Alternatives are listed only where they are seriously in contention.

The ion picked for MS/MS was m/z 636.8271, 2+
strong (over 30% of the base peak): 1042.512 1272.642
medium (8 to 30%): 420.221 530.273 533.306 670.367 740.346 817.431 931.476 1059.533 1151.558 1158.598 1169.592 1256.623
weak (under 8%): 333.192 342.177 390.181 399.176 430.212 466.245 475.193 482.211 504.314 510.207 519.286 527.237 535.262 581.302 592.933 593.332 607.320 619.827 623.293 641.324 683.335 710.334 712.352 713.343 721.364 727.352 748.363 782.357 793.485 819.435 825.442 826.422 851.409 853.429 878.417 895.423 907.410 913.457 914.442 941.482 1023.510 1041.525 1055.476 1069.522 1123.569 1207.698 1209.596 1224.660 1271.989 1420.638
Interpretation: NVQNFHISWK 99%
Modifications: none
Elemental formula: C59H85N17O15
Calculated mass: 1271.6411 Da
Mass error: -1.1 ppm
Intensity explained: 63%
Backbone bonds with an ion: 8 of 9
Observed mass: 1271.640 Da
Termini: one end was not made by the enzyme
Ions assigned: 333.192 y2 | 342.177 b3 | 399.176 int. NFH | 420.221 y3 | 466.245 y7(2+) | 527.237 int. QNFH | 530.273 y8(2+) | 533.306 y4 | 670.367 y5 | 712.352 a6 | 740.346 b6 | 817.431 y6 | 853.429 b7 | 913.457 y7-18 | 914.442 y7-17 | 931.476 y7 | 1041.525 y8-18 | 1042.512 y8-17 | 1059.533 y8 | 1158.598 y9 | 1272.642 prec

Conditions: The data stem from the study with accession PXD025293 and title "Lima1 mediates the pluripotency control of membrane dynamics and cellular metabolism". Sampled organism(s): Mus musculus. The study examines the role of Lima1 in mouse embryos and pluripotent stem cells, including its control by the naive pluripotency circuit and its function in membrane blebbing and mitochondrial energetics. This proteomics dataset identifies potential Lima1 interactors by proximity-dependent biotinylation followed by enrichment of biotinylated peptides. The sample: treatment: proximity-dependent biotinylation of Lima1 interactors; extract: anti-biotin antibody enrichment of biotinylated peptides. Proteins were cut into peptides with trypsin. MS/MS acquired on timsTOF Pro. The software merged each recognised isotope cluster into one peak at charge 1.